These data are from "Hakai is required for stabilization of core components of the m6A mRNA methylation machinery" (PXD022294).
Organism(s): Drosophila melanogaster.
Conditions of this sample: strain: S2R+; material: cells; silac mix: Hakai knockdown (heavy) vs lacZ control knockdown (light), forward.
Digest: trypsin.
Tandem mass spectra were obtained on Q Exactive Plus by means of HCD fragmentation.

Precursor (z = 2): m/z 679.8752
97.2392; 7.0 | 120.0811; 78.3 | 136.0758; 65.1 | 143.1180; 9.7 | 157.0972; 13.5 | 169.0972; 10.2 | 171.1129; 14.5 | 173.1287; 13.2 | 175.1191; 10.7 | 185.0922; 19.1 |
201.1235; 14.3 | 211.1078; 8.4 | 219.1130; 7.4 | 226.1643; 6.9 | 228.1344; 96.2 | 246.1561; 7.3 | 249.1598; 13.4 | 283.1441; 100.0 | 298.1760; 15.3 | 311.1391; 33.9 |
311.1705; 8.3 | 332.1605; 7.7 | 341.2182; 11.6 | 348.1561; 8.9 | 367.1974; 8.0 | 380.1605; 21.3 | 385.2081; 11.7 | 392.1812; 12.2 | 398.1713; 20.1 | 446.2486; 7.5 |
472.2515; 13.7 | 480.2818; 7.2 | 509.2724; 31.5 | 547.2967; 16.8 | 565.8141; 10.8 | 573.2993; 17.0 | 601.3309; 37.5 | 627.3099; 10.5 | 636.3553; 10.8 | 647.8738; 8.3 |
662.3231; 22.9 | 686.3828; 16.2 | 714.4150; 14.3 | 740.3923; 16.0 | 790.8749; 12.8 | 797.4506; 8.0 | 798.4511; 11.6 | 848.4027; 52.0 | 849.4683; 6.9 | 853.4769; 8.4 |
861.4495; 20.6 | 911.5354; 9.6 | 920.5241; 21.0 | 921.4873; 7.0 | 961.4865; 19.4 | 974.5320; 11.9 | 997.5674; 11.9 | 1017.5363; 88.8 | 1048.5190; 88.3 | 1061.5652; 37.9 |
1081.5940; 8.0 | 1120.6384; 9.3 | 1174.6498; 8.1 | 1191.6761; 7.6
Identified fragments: y1 175.1191, y5 601.3309, y6 714.4150, y7 861.4495, y8 974.5320, y9 1061.5652, y10 1174.6498, y11++ 636.3553, b2 185.0922, b3 298.1760, b4 385.2081, y7-CH4SO 797.4506, y9-CH4SO 997.5674, b4-H2O 367.1974, b5-H2O 480.2818, a2 157.0972, precursor-CH4SO++ 647.8738
Best candidate: SPISLM(ox)IPITDR
Confidence: 99%
Runners-up: none found
PTMs: oxidation on M6
Molecular formula: C59H103N15O19S
Calculated mass: 1357.7275 Da
Precursor error: +6.1 ppm
Matched intensity: 19%
Backbone bonds with an ion: 8 of 11
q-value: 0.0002
Protein: WD repeat-containing protein 55 homolog (CG14722, Q8T088)
Position in protein: 370-381
Taxon: Drosophila melanogaster
Observed mass: 1357.736 Da
Likely also present: LNLPAYLTPEAR/2 at m/z 679.38, with b2 228.1344, y2 246.1561, b3 341.2182, y4 472.2515, y5 573.2993, y6 686.3828, y9 1017.5363